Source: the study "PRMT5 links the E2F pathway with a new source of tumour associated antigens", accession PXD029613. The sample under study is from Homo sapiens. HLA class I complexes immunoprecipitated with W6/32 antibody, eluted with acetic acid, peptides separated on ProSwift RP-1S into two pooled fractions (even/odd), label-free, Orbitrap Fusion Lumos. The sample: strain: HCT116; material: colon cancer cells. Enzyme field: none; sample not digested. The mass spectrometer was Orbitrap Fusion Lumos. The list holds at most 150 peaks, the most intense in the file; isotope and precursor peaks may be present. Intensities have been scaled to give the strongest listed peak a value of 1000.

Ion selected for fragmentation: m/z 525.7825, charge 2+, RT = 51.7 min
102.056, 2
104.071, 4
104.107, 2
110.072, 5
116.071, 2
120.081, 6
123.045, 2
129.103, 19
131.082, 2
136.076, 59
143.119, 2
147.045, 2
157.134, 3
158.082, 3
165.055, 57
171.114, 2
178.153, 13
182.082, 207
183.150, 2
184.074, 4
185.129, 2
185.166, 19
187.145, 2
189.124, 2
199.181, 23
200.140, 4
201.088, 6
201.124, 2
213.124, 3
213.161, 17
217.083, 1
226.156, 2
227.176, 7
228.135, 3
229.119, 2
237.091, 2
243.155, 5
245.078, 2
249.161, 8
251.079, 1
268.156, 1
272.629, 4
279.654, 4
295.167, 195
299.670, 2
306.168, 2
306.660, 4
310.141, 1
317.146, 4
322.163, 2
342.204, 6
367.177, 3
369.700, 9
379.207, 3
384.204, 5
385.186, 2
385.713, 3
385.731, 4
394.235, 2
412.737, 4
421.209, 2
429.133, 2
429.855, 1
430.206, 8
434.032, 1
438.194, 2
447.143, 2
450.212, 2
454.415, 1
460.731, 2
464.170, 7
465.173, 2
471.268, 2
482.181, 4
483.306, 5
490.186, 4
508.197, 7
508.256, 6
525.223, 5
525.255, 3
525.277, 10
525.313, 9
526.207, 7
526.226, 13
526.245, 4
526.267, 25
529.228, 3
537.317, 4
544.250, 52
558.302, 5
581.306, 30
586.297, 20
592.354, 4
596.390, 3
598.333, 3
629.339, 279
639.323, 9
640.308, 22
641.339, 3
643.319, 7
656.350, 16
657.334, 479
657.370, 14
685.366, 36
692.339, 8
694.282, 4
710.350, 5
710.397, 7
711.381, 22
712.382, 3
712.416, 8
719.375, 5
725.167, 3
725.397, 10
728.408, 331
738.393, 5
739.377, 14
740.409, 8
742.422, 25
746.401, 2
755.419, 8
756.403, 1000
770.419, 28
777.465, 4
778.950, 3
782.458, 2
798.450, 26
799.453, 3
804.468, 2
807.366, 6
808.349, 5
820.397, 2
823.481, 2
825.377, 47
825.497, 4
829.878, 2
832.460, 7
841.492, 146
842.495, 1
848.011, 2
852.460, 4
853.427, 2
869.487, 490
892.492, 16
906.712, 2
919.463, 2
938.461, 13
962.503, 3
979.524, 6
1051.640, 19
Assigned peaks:
y1 +Y: 182.082
y2 +L: 295.167
y3 +V: 394.235
y6 +RNI: 777.465
y7 +D: 892.492
y8 +S: 979.524
b4: 430.206
b5 +N: 544.250
b5(2+): 272.629
b6 +I: 657.334
b7 +V: 756.403
b8 +L: 869.487
y8-17: 962.503
b6-18: 639.323
b6-17: 640.308
b7-18: 738.393
b7-17: 739.377
b7-18(2+): 369.700
b8-17: 852.460
a2: 131.082
a6: 629.339
a7: 728.408
a8: 841.492
int IV-28: 185.166
int NI-28: 200.140
int IV: 213.161
int NI: 228.135
int RNIV: 483.306
immonium Y: 136.076
a8 13C: 842.495
Leading candidate: ASDRNIVLY (0.99)
Modifications: none
Monoisotopic mass: 1049.5506 Da
Precursor mass error: -0.1 ppm
Intensity explained: 81%
Bond coverage: 8 of 8
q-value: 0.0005
From protein: DDB1- and CUL4-associated factor 13 (DCAF13, Q9NV06)
Taxon: Homo sapiens
Order not shown by the fragments: none
Apparently also in the isolation window: LLDEPTNHL, charge 2, m/z 526.27; its peaks: b2 227.176, b3 342.204, y5 581.306, y6 710.350, y7 825.377, y8 938.461